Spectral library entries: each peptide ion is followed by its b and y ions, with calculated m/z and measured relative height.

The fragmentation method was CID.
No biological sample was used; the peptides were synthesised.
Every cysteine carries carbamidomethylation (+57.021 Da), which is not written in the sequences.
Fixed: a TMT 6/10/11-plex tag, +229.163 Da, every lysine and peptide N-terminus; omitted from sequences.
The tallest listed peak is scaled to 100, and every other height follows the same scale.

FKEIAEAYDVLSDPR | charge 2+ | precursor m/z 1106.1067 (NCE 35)
686.383	11	y6
734.497	3	b2
763.419	7	b9++
801.410	1	y7
812.953	3	b10++
863.539	8	b3
869.495	2	b11++
913.011	1	b12++
917.991	2	y14++
964.473	2	y8
970.524	6	b13++
976.623	6	b4
1019.051	2	b14++
1035.510	5	y9
1047.660	5	b5
1164.553	1	y10
1176.703	11	b6
1235.590	3	y11
1247.740	5	b7
1348.674	3	y12
1410.803	3	b8
1477.717	2	y13
1525.830	26	b9
1624.899	5	b10
1737.983	5	b11
1825.015	1	b12
1940.042	100	b13

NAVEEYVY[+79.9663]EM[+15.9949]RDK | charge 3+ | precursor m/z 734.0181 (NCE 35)
324.206	3	y3++
344.213	16	b1
376.276	89	y1
397.723	26	y4++
415.250	18	b2
462.245	5	y5++
491.303	25	y2
514.319	23	b3
583.759	7	y6++
633.294	8	y7++
643.361	37	b4
647.404	5	y3
714.825	63	y8++
772.404	49	b5
779.347	18	y9++
794.439	3	y4
843.868	19	y10++
855.376	20	b11++
893.402	12	y11++
912.889	100	b12++
923.482	4	y5
928.921	10	y12++
935.467	23	b6
1034.536	15	b7
1166.511	3	y6
1277.565	7	b8
1406.608	19	b9

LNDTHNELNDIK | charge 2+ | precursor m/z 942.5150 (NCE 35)
343.254	8	b1
376.276	31	y1
457.297	11	b2
462.740	1	b6++
489.360	94	y2
527.262	3	b7++
572.324	100	b3
604.387	10	y3
606.333	1	y8++
656.857	3	y9++
673.372	12	b4
698.339	10	b10++
718.430	15	y4
754.881	2	b11++
771.391	9	y11++
810.431	15	b5
831.514	21	y5
924.474	24	b6
960.556	9	y6
1053.516	22	b7
1074.599	21	y7
1166.600	14	b8
1211.658	15	y8
1280.643	7	b9
1312.706	62	y9
1395.670	75	b10
1427.733	5	y10
1508.754	16	b11
1541.776	7	y11